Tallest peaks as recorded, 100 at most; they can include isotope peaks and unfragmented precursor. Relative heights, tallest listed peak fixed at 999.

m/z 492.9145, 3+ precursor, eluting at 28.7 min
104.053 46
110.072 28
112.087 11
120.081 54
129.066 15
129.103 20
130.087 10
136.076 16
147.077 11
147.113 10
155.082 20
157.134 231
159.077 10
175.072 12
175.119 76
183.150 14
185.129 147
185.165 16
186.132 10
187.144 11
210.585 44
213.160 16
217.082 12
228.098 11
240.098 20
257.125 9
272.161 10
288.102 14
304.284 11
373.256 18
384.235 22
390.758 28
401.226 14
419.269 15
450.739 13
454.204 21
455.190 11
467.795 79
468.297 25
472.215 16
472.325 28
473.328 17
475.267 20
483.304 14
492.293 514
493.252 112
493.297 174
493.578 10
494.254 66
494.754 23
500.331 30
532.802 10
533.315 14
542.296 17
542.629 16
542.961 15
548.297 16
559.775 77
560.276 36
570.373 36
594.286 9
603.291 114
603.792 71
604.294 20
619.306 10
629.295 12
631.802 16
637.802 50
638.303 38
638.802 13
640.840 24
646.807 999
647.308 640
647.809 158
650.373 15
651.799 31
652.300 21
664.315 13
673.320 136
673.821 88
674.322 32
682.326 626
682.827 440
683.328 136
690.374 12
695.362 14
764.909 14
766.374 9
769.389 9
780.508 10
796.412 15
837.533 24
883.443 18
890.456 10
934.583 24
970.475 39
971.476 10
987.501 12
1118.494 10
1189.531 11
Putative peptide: IASSMSSTFFSRR (high, 99%)
PTMs: none
Chemical formula: C63H101N19O20S
Calculated monoisotopic mass: 1475.7191 Da
Explained intensity: 70%
Taxon: Homo sapiens
Observed mass: 1475.722 Da
Peak identities: immonium M at 104.053 | immonium R-NH3 at 112.087 | immonium F at 120.081 | internal SS-CO at 147.077 | a2 at 157.134 | internal AS at 159.077 | internal SS at 175.072 | y1 at 175.119 | b2 at 185.129 | b2+i at 186.132 | b3 at 272.161 | y3-NH3 at 401.226 | y7^2 at 450.739 | y4-NH3 at 548.297 | y9^2 at 559.775 | y9^2+i at 560.276 | y10-H2O^2 at 594.286 | y10^2 at 603.291 | y10^2+i at 603.792 | y10^2+2i at 604.294 | y11-H2O^2 at 637.802 | y11-H2O^2+i at 638.303 | y11-H2O^2+2i at 638.802 | y11^2 at 646.807 | y11^2+i at 647.308 | y11^2+2i at 647.809 | y12-H2O^2 at 673.320 | y12-H2O^2+i at 673.821 | y12-H2O^2+2i at 674.322 | y12^2 at 682.326 | y12^2+i at 682.827 | y12^2+2i at 683.328 | y5-NH3 at 695.362 | y6-NH3 at 796.412 | y7-NH3 at 883.443 | y8-NH3 at 970.475 | y8-NH3+i at 971.476 | y8 at 987.501

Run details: Sample organism: Homo sapiens. Sample conditions: strain: U2OS; material: cells; method: Q Exactive HF; fraction: F6. The peptides result from digestion with trypsin. Method used for fragmentation: HCD.